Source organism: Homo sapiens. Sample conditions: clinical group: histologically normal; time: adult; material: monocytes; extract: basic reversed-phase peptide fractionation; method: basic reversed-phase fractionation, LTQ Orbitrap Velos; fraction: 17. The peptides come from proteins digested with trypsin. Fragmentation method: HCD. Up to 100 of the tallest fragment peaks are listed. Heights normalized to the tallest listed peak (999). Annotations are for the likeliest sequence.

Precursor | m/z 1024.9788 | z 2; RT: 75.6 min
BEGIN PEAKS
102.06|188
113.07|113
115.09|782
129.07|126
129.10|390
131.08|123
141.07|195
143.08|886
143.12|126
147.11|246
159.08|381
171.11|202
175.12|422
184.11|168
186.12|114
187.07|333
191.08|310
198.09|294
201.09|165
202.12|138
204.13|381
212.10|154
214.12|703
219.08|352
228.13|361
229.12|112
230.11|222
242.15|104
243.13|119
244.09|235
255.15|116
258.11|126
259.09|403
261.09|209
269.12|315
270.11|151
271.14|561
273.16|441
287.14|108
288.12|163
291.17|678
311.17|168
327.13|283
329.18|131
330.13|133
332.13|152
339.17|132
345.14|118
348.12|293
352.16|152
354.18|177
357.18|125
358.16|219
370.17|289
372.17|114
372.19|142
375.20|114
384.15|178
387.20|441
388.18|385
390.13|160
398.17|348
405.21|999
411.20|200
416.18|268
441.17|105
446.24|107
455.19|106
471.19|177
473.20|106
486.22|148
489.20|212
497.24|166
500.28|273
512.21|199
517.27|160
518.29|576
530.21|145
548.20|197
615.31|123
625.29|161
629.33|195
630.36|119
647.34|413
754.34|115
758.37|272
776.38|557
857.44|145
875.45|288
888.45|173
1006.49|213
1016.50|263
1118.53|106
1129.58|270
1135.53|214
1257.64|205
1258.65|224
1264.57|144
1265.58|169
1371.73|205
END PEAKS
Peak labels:
m/z 147.11: y1 +K
m/z 204.13: y2 +G
m/z 291.17: y3 +S
m/z 405.21: y4 +N
m/z 518.29: y5 +L
m/z 647.34: y6 +E
m/z 776.38: y7 +E
m/z 875.45: y8 +V
m/z 1006.49: y9 +M
m/z 1135.53: y10 +E
m/z 1264.57: y11 +E
m/z 143.08: b1 +[Carbamyl]-V
m/z 214.12: b2 +A
m/z 271.14: b3 +G
m/z 372.19: b4 +T
m/z 129.10: y1-H2O
m/z 273.16: y3-H2O
m/z 387.20: y4-H2O
m/z 388.18: y4-NH3
m/z 500.28: y5-H2O
m/z 629.33: y6-H2O
m/z 758.37: y7-H2O
m/z 857.44: y8-H2O
m/z 354.18: b4-H2O
m/z 411.20: b5-H2O
m/z 115.09: a1
m/z 186.12: a2
m/z 129.07: int. AG
m/z 131.08: int. GT-CO
m/z 141.07: int. GT-H2O
m/z 143.12: int. GL-CO
m/z 159.08: int. GT
m/z 171.11: int. GL
m/z 187.07: int. GE
m/z 212.10: int. AGT-H2O
m/z 228.13: int. LN
m/z 229.12: int. VE
m/z 230.11: int. AGT
m/z 243.13: int. LE
m/z 244.09: int. GEG
m/z 259.09: int. EE
m/z 261.09: int. EM
m/z 270.11: int. TGE-H2O
m/z 287.14: int. AGTG
m/z 288.12: int. TGE
m/z 339.17: int. ELN-H2O
m/z 345.14: int. GTGE
m/z 357.18: int. ELN
m/z 358.16: int. VEE
m/z 390.13: int. EEM
m/z 486.22: int. EELN
m/z 489.20: int. EEMV
m/z 102.06: imm(E)
m/z 1265.58: y11 iso1
Assignment: [Carbamyl]-VAGTGEGGLEEMVEELNSGK - 0.99
Modifications: carbamylation on the N-terminus
Calculated monoisotopic mass: 2047.9368 Da
Explained intensity: 65%
Cleavages seen: 15 of 19
From protein: Drebrin-like protein (DBNL, Q9UJU6)
Position in protein: 42-61
Neutral mass: 2047.943 Da